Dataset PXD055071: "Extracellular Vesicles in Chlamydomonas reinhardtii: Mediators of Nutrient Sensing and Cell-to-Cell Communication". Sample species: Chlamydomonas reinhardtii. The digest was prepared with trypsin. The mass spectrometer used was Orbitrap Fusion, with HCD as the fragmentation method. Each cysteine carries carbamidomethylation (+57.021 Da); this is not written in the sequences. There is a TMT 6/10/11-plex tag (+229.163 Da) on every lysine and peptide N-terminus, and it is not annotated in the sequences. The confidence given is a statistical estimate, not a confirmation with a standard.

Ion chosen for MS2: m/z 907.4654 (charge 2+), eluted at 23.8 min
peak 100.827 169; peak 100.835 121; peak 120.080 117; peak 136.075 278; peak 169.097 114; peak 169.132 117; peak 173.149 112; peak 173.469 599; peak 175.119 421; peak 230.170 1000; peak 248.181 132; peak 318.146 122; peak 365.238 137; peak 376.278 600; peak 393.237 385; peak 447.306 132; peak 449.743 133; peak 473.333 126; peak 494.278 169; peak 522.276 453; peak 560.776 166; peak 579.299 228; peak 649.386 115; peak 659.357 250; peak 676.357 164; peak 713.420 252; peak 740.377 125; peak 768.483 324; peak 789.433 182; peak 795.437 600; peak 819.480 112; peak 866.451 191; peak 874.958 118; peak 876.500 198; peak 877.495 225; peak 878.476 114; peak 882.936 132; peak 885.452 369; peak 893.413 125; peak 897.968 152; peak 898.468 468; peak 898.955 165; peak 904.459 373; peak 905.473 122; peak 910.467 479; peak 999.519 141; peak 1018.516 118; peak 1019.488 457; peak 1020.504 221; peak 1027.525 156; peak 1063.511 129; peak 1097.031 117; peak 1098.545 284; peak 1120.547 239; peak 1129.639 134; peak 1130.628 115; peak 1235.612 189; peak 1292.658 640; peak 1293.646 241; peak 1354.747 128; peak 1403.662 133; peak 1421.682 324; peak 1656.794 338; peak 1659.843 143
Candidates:
1. YEGPLDDTYATAIR [very high]
Mods: only the fixed ones
Chemical formula: C78[13C]4H125N18[15N]O27
Theoretical neutral mass: 1812.9097 Da
Intensity explained: 50%
Cleavages seen: 9 of 13
Source protein: Elongation factor Tu, chloroplastic (CHLRE_12g516200v5, A8JHX9)
Location: 357-370
Precursor neutral mass: 1812.916 Da
Specificity: one end was not made by the enzyme
Peak identities: y1 (175.12); y7 (795.44); y8 (910.47); y11 (1235.61); y12 (1292.66); y13 (1421.68); b1 (393.24); b2 (522.28); b3 (579.30); b4 (676.36); b5 (789.43); b6 (904.46); b7 (1019.49); b8 (1120.55); y10-H2O++ (560.78); y13-H2O (1403.66); a1 (365.24); a2 (494.28); p-H2O++ (898.47); p-NH3++ (898.96); imm(Y) (136.08); cleaved tag (230.17)